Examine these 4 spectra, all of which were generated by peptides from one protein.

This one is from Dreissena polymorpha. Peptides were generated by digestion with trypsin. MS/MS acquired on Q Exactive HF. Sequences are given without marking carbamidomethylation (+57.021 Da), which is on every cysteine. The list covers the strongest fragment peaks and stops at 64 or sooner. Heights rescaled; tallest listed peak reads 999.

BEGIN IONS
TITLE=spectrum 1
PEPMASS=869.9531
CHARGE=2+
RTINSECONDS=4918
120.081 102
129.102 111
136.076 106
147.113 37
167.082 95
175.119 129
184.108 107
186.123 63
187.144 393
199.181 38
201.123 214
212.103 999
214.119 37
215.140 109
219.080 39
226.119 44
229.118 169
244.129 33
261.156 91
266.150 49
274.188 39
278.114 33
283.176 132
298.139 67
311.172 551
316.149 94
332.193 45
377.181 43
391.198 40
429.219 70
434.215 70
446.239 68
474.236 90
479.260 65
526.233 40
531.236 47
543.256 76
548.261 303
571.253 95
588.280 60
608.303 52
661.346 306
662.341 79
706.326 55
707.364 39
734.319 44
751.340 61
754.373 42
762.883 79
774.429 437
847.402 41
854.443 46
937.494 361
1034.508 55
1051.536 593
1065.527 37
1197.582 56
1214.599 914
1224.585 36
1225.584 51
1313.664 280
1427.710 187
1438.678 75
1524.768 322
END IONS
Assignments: 175.119: y1 +R; 274.188: y2 +V; 434.215: y3 +C; 548.261: y4 +N; 661.346: y5 +I; 774.429: y6 +L; 937.494: y7 +Y; 1051.536: y8 +N; 1214.599: y9 +Y; 1313.664: y10 +V; 1427.710: y11 +N; 1524.768: y12 +P; 762.883: y12^2; 215.140: b2 +TL; 531.236: y4-17; 1034.508: y8-17; 1197.582: y9-17; 754.373: y12-17^2; 187.144: a2; 184.108: internal PN-28; 186.123: internal NV-28; 212.103: internal PN; 214.119: internal NV; 278.114: internal YN; 311.172: internal PNV; 377.181: internal NVY; 391.198: internal NYL; 474.236: internal PNVY; 588.280: internal PNVYN; 751.340: internal PNVYNY; 136.076: imm. Y
Rank 1: TLPNVYNYLINCVR - 99%
Probable second peptide in the scan: VESMLTLNSANHDVLQFVEFANK, 3+, precursor 869.43. Ions: 147.113: y1; 229.118: b2; 261.156: y2; 316.149: b3; 332.193: y3; 479.260: y4; 608.303: y5; 854.443: y7

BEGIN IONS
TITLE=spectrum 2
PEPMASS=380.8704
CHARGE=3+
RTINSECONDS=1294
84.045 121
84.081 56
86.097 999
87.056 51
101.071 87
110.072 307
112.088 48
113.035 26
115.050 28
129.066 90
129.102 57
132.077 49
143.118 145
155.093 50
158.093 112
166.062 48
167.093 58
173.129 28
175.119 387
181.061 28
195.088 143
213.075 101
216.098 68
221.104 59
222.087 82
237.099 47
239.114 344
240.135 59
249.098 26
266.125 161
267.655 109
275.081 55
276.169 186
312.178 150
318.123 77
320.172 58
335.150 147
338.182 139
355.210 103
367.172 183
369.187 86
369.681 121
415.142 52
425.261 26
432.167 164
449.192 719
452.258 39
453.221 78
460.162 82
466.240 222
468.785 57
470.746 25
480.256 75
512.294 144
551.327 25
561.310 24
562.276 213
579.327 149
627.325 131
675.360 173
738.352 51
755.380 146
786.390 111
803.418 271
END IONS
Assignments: 175.119: y1 +R; 335.150: y2 +C; 449.192: y3 +N; 562.276: y4 +I; 675.360: y5 +L; 803.418: y6 +Q; 470.746: y7^2 +H; 338.182: b3 +VTH; 466.240: b4 +Q; 579.327: b5 +L; 158.093: y1-17; 318.123: y2-17; 432.167: y3-17; 786.390: y6-17; 320.172: b3-18; 561.310: b5-18; 173.129: a2; 551.327: a5; 221.104: internal TH-18; 239.114: internal TH; 266.125: internal HQ; 275.081: internal NC; 367.172: internal THQ; 480.256: internal THQL; 84.045: imm. Q-17; 86.097: imm. L/I; 87.056: imm. N; 101.071: imm. Q; 110.072: imm. H; 112.088: imm. R-17
Rank 1: VTHQLINCR - 99%

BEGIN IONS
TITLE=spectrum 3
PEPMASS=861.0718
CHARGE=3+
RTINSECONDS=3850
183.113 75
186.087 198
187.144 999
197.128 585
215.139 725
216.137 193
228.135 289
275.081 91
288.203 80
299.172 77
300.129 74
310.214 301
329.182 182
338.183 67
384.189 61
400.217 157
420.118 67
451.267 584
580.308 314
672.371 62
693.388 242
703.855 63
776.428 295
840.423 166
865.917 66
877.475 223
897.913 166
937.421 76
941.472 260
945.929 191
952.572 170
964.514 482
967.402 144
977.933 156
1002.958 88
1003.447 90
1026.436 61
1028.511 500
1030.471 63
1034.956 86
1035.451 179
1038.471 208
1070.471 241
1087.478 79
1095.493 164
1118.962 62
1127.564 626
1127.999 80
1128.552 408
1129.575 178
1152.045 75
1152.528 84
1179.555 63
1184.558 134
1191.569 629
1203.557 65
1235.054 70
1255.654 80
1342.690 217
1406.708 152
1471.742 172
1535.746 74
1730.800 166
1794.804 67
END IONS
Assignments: 288.203: y2 +RL; 451.267: y3 +Y; 580.308: y4 +E; 693.388: y5 +L; 840.423: y6 +M[Oxidation]; 941.472: y7 +T; 1028.511: y8 +S; 1191.569: y9 +Y; 1406.708: y11 +SK; 703.855: y11^2; 1535.746: y12 +E; 1794.804: y15 +GSD; 897.913: y15^2; 977.933: y16^2 +C; 1034.956: y17^2 +N; 1070.471: y18^2 +A; 215.139: b2 +IT; 776.428: y6-64; 877.475: y7-64; 964.514: y8-64; 1127.564: y9-64; 1342.690: y11-64; 1471.742: y12-64; 865.917: y15-64^2; 945.929: y16-64^2; 1026.436: y17-17^2; 1038.471: y18-64^2; 1118.962: y19-17^2; 197.128: b2-18; 310.214: b3-18; 187.144: a2; 186.087: internal NA; 228.135: internal LN; 275.081: internal NC; 299.172: internal LNA; 300.129: internal NAN; 329.182: internal TLN; 400.217: internal TLNA; 420.118: internal CGSD; 1035.451: y17^2 isotope
Rank 1: ITLNANCGSDESKYSTM[Oxidation]LEYRL - 99%

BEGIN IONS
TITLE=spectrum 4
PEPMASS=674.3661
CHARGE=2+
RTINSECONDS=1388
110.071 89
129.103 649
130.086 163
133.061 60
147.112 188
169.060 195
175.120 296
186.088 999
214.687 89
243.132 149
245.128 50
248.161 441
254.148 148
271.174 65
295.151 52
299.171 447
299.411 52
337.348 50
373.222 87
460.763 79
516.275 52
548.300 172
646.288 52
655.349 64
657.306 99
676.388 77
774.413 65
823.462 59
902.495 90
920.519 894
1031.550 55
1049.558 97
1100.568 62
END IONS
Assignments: 147.112: y1 +K; 248.161: y2 +T; 548.300: y5 +GKD; 676.388: y6 +K; 823.462: y7 +F; 920.519: y8 +P; 460.763: y8^2; 1049.558: y9 +E; 186.088: b2 +AN; 299.171: b3 +L; 1100.568: b10; 129.103: y1-18; 130.086: y1-17; 902.495: y8-18; 1031.550: y9-18; 516.275: y9-18^2; 169.060: b2-17; 271.174: a3; 243.132: internal LE; 245.128: internal PF; 373.222: internal PFK
Rank 1: ANLEPFKGKDTK - 99%

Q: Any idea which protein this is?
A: KY-like immunoglobulin-like domain-containing protein (DPMN_098605, A0A9D4LCH7).

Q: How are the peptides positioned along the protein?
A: VTHQLINCR (52-60), TLPNVYNYLINCVR (105-118), ANLEPFKGKDTK (188-199), ITLNANCGSDESKYSTMLEYRL (200-221).

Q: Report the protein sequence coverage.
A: 57 of 221 residues, which is 26%.